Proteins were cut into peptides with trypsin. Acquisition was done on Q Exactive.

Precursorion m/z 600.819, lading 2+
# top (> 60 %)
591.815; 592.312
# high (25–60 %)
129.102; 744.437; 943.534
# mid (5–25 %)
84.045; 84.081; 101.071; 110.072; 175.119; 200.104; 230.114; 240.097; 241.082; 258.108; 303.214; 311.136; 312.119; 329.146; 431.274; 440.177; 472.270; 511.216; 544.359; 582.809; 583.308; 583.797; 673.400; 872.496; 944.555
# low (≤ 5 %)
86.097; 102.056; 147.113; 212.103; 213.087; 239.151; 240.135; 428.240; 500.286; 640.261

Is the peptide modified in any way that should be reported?
No, nothing to report.

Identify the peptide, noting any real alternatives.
{"QEAQAELQKR": "almost certain"}

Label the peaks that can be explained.
84.05 [E-18 immonium]; 84.08 [K-17 immonium]; 86.10 [L/I immonium]; 101.07 [a1]; 102.06 [E immonium]; 175.12 [y1]; 200.10 [int(AQ)]; 230.11 [a2]; 240.10 [b2-18]; 241.08 [b2-17]; 258.11 [b2]; 303.21 [y2]; 311.14 [b3-18]; 312.12 [b3-17]; 329.15 [b3]; 428.24 [y7-17^2]; 431.27 [y3]; 440.18 [b4-17]; 472.27 [y8^2]; 511.22 [b5-17]; 544.36 [y4]; 591.82 [precursor-18^2]; 592.31 [precursor-17^2]; 640.26 [b6-17]; 673.40 [y5]; 744.44 [y6]; 872.50 [y7]; 943.53 [y8]